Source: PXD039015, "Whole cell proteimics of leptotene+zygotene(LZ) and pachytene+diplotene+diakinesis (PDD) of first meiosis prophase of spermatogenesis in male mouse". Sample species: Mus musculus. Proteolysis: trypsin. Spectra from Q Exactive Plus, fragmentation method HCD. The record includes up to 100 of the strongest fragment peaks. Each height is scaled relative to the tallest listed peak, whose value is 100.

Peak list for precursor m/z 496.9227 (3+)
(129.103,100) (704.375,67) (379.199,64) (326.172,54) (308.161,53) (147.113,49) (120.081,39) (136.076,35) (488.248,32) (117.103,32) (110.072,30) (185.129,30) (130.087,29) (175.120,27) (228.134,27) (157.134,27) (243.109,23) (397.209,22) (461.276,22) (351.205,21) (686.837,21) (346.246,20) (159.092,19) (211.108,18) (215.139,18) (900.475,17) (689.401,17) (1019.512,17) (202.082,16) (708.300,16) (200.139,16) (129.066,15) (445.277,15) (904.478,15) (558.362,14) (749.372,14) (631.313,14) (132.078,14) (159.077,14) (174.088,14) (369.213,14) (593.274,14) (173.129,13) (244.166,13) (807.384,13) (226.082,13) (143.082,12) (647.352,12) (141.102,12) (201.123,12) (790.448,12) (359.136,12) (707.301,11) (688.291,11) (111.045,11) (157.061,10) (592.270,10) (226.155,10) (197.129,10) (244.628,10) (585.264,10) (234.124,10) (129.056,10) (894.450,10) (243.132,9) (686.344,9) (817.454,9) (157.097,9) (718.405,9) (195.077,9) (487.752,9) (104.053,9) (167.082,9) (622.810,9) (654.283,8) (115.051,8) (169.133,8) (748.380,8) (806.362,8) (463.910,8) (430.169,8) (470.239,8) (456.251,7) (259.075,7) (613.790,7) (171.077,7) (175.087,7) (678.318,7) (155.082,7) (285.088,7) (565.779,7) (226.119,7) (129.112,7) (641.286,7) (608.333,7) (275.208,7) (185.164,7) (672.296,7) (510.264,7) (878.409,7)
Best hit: VQNQDSLGWDAKK
Posterior probability: 99%
Mods: none
Elemental formula: C64H101N19O22
Mass error: +6.3 ppm
From protein: Iron-sulfur clusters transporter ABCB7, mitochondrial (Abcb7, Q61102)
Taxon: Mus musculus
Fragment annotation: 147.113 y1 | 275.208 y2 | 346.246 y3 | 461.276 y4 | 647.352 y5 | 704.375 y6 | 817.454 y7 | 904.478 y8 | 1019.512 y9 | 510.264 y9(2+) | 631.313 y11(2+) | 228.134 b2 | 470.239 b4 | 585.264 b5 | 672.296 b6 | 129.103 y1-H2O | 130.087 y1-NH3 | 565.779 y10-NH3(2+) | 622.810 y11-NH3(2+) | 686.344 y12-H2O(2+) | 686.837 y12-NH3(2+) | 211.108 b2-NH3 | 654.283 b6-H2O | 200.139 a2 | 359.136 int. GWD | 159.092 W immonium